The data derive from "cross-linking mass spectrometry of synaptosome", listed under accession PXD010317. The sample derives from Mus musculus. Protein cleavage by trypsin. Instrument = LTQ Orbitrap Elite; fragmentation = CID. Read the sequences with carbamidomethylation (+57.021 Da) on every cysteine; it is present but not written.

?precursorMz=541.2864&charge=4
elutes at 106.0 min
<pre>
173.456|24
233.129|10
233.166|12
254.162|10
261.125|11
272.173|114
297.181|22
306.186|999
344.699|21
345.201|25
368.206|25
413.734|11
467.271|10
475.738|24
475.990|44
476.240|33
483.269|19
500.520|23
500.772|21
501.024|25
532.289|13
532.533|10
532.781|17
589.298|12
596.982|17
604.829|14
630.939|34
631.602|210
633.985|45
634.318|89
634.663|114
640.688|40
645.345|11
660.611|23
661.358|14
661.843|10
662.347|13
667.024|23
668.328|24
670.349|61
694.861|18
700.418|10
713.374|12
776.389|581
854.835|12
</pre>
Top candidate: YPLAVRPFYTMPDPRNPK
Confidence in the match: 85%
Other candidates: anything else (prob. 15%)
Elemental formula: C101H152N26O25S
Calculated mass: 2161.1143 Da
Precursor mass error: +1.0 ppm
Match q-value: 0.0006
Source protein: Aspartate--tRNA ligase, cytoplasmic (Dars1, Q922B2)
Location: 394-411
Organism: Mus musculus
Neutral mass: 2161.116 Da
Order not shown by the fragments: A4-R6, P7-T10, P12-D13, P14-K18
Fragment matches:
ion	m/z
y5++	306.186
b13++	776.389
b11++	670.349
internal PRN	368.206
y17++++ 13C2	501.024
y17+++	667.024
y17++++	500.520
y17++++ 13C	500.772
y15+++	596.982
b10++	604.829
b11-NH3++ 13C	662.347
b2	261.125
b11-NH3++	661.843
internal RP	254.162
a2	233.129
b6	700.418